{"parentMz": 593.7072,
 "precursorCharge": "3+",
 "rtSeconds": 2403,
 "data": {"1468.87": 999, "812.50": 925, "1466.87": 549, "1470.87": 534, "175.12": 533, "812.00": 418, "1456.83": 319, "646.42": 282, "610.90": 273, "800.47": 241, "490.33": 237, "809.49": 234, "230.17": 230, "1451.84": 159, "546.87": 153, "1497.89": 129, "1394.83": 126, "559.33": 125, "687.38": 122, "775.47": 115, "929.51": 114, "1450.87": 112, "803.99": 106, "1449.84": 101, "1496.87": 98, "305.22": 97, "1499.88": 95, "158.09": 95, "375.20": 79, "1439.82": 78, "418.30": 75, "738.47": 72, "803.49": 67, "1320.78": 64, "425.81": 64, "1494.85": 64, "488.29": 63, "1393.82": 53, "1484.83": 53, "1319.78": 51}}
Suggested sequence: (+304.21)-LK(+304.21)ELQAIAER
Chance of being right: 0.99
Other candidates: none
PTMs: a TMTpro tag on the N-terminus and a TMTpro tag on K2 | Molecular formula: C67[13C]14H141N17[15N]4O22 | Monoisotopic mass: 1778.0911 Da | Precursor mass error: +4.9 ppm | Bonds covered: 9 of 9 | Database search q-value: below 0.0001 | Species: Mus musculus | Neutral mass: 1778.100 Da | Order taken from the database: none
Ions assigned: y1 = 175.12 | y3 = 375.20 | y4 = 488.29 | y5 = 559.33 | y6 = 687.38 | y7 = 800.47 | y8 = 929.51 | b1 = 418.30 | b2 2+ = 425.81 | b3 2+ = 490.33 | b4 2+ = 546.87 | b5 2+ = 610.90 | b6 2+ = 646.42 | b8 2+ = 738.47 | y1-NH3 = 158.09 | whole tag = 305.22

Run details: This sample is of Mus musculus origin. Sample conditions: material: medial prefrontal cortex. Digestion: trypsin. Spectrometer: Orbitrap Fusion Lumos.